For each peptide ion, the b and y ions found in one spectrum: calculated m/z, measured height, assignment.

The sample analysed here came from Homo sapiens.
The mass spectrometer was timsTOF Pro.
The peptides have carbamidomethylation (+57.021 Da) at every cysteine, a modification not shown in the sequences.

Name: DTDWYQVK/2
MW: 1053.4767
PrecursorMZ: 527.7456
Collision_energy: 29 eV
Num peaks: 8
246.181 35 y2
332.109 20 b3
374.240 44 y3
518.188 29 b4
537.303 100 y4
723.382 86 y5
838.409 90 y6
908.378 59 b7

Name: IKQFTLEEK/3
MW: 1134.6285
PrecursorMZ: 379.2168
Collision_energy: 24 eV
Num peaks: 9
276.155 67 y2
310.169 100 y5++
370.245 67 b3
405.198 69 y3
511.779 81 y8++
517.313 80 b4
518.282 49 y4
619.330 68 y5
766.398 89 y6

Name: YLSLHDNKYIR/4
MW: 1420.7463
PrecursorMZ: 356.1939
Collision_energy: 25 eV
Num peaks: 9
288.203 100 y2
451.266 58 y3
473.249 90 y7++
573.307 82 y9++
579.361 78 y4
693.404 49 y5
808.431 88 y6
843.400 59 b7
945.490 31 y7

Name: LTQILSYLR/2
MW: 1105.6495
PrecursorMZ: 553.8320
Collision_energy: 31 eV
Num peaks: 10
288.203 17 y2
343.198 26 b3
451.266 25 y3
456.282 17 b4
538.298 93 y4
651.382 100 y5
656.398 26 b6
764.466 51 y6
892.525 54 y7
993.573 30 y8

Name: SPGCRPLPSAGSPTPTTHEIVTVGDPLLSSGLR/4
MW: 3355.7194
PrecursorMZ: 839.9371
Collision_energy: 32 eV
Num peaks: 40
288.203 45 y2
316.690 45 y6++
345.224 41 y3
384.695 73 b7++
421.758 71 y8++
432.257 58 y4
476.737 100 b9++
479.272 77 y9++
512.256 42 b10++
519.289 55 y5
540.766 74 b11++
558.245 37 b5
584.282 28 b12++
607.841 57 y12++
632.373 77 y6
632.809 29 b13++
683.333 63 b14++
745.457 43 y7
768.382 30 b7
778.438 34 y15++
782.383 18 b16++
842.509 94 y8
846.968 18 y16++
865.435 34 b8
952.467 18 b9
957.536 54 y9
996.542 50 y19++
1014.558 48 y10
1023.504 27 b10
1047.066 30 y20++
1072.034 52 b21++
1080.526 23 b11
1095.592 46 y21++
1113.626 5 y11
1122.557 52 b22++
1167.557 33 b12
1167.619 30 y23++
1200.602 44 b24++
1214.674 27 y12
1258.116 38 b25++

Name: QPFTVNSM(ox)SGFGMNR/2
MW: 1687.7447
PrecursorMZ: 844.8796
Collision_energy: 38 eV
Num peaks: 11
289.162 83 y2
373.187 61 b3
420.202 37 y3
477.224 20 y4
624.292 100 y5
681.314 29 y6
768.346 60 y7
915.381 18 y8
1002.413 89 y9
1116.456 70 y10
1316.572 52 y12

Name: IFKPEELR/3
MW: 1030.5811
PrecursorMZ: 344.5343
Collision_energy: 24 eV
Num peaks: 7
288.203 6 y2
322.174 53 y5++
386.222 48 y6++
417.246 43 y3
546.288 53 y4
643.341 100 y5
744.393 41 b6

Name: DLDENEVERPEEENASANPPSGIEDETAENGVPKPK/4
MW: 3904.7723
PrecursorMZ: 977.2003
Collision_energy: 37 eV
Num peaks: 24
229.118 44 b2
244.166 45 y2
344.145 45 b3
469.313 35 y4
473.188 27 b4
550.746 50 b9++
587.231 55 b5
707.346 100 y13++
716.273 43 b6
792.837 57 b13++
815.342 35 b7
849.858 56 b14++
868.489 51 y8
884.442 60 y17++
885.377 25 b15++
928.893 37 b16++
932.968 66 y18++
944.384 31 b8
964.411 54 b17++
989.989 37 y19++
1021.433 61 b18++
1069.024 74 y21++
1100.485 33 b9
1326.581 35 b11

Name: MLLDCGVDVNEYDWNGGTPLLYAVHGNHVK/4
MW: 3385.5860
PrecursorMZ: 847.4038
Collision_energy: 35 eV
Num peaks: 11
383.240 40 y3
674.380 47 y12++
690.295 17 b6
753.415 56 y14++
781.926 100 y15++
789.363 54 b7
838.947 25 y16++
861.469 35 y8
989.500 43 y18++
1003.459 49 b9
1024.532 20 y9

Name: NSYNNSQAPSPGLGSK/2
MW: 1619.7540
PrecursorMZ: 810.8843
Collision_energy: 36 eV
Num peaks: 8
365.146 63 b3
479.188 100 b4
558.325 82 y6
593.231 81 b5
742.409 58 y8
808.322 49 b7
813.446 28 y9
1142.580 43 y12

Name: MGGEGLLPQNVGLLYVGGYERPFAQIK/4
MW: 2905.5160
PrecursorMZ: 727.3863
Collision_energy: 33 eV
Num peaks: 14
189.069 83 b2
545.239 24 b6
633.336 100 y11++
658.323 29 b7
682.870 93 y12++
703.414 60 y6
764.401 89 y13++
877.485 53 y15++
905.996 66 y16++
997.477 46 b10
1096.546 18 b11
1153.567 62 b12
1181.650 35 y21++
1266.651 24 b13

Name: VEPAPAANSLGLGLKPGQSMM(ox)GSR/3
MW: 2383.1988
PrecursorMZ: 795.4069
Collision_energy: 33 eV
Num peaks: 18
229.118 100 b2
397.208 96 b4
494.261 53 b5
547.758 77 y10++
565.298 52 b6
597.248 60 y5
632.810 12 y12++
750.378 79 b8
774.405 54 y15++
817.921 86 y16++
894.486 52 b19++
910.461 40 y18++
945.980 77 y19++
966.413 53 y9
994.506 62 y20++
1030.025 80 y21++
1078.551 93 y22++
1143.073 55 y23++

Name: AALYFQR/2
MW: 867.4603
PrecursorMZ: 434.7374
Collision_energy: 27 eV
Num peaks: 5
419.229 54 b4
450.246 100 y3
613.309 54 y4
726.393 55 y5
797.430 62 y6